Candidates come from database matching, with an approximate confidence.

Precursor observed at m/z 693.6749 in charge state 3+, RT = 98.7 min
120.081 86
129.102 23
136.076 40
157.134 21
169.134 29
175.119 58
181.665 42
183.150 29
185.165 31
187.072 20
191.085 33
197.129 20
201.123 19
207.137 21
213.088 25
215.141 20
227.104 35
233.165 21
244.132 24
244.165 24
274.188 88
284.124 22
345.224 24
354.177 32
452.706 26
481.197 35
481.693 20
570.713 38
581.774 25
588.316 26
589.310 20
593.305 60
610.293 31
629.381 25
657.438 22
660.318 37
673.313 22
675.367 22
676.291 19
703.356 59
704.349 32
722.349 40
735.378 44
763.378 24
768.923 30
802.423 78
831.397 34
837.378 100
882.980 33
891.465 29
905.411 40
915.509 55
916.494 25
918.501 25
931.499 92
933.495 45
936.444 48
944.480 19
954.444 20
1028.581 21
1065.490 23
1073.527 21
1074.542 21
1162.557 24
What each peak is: Imm-F = 120.081 | y1+ = 175.119 | a2+ = 233.165 | y2+ = 274.188 | int GPE = 284.124 | y10++ = 581.774 | y5+ = 593.305 | y6+ = 722.349 | y7+ = 837.378 | y8+ = 936.444 | y9+ = 1065.490
Likeliest peptide: LFDTLAAAGGPEVDEGFDVR (0.90)
Mods: none; Elemental formula: C92H139N23O32; Calculated monoisotopic mass: 2077.9956 Da; Precursor mass error: +3.5 ppm; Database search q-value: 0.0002; From protein: DNA polymerase I (polA, P9WNU5); Residues: 298-317; Organism: Mycobacterium tuberculosis; Measured neutral mass: 2078.003 Da; Order not fixed by the main ion series: L1-G10, G16-D18
Likely also present: HGSTLGGPIAIEIGNTEWPK (3+), giving y2+ = 244.165 | b7+ = 610.293 | y7+ = 831.397 | b10+ = 891.465 | y8+ = 944.480 | y9+ = 1073.527

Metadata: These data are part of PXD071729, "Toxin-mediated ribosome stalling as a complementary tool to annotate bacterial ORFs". Origin (species): Mycobacterium tuberculosis H37Rv. Digestion was done with trypsin. Instrument: Orbitrap Eclipse.